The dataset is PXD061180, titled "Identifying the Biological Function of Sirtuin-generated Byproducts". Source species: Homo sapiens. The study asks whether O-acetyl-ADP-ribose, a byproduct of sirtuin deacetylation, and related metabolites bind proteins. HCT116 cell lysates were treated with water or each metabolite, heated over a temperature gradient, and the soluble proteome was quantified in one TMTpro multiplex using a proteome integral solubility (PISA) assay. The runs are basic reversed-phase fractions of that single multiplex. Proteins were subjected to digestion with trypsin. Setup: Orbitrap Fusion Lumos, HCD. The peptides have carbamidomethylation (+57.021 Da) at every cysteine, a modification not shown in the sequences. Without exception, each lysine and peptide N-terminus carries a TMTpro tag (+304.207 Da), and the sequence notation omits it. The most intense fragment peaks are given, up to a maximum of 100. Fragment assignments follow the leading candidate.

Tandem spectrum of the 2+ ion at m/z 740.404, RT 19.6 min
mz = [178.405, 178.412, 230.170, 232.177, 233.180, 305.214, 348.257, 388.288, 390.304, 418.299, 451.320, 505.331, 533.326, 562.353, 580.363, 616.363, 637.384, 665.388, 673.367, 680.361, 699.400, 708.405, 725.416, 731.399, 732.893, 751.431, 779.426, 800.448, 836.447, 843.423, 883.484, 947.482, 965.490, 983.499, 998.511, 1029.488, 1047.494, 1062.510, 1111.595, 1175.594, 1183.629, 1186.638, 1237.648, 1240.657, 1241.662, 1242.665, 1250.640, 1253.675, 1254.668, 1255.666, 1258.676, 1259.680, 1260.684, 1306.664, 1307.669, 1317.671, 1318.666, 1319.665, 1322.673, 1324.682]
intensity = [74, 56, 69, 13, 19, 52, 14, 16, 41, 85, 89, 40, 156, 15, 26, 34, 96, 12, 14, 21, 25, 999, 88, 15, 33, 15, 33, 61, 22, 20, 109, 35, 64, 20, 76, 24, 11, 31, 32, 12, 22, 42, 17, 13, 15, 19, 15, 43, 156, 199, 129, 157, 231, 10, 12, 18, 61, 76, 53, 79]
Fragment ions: 305.214: tag ion, 390.304: a(1), 418.299: b(1), 451.320: y(1), 505.331: a(2), 533.326: b(2), 562.353: y(2)-H2O, 580.363: y(2), 616.363: b(3)-CH4SO, 637.384: y(3), 680.361: b(3), 708.405: precursor-CH4SO 2+, 731.399: precursor-H2O 2+, 779.426: b(4)-CH4SO, 800.448: y(4), 836.447: b(5)-CH4SO, 843.423: b(4), 883.484: y(5)-CH4SO, 947.482: y(5), 965.490: b(6)-CH4SO, 998.511: y(6)-CH4SO, 1029.488: b(6), 1062.510: y(6)
Shortlist:
1. LDM(ox)YGEK, probability 99%
Modifications: oxidation on M3 | Theoretical neutral mass: 1478.7936 Da | Cleavages seen: 6 of 6 | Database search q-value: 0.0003 | Residues whose order the peaks leave open: none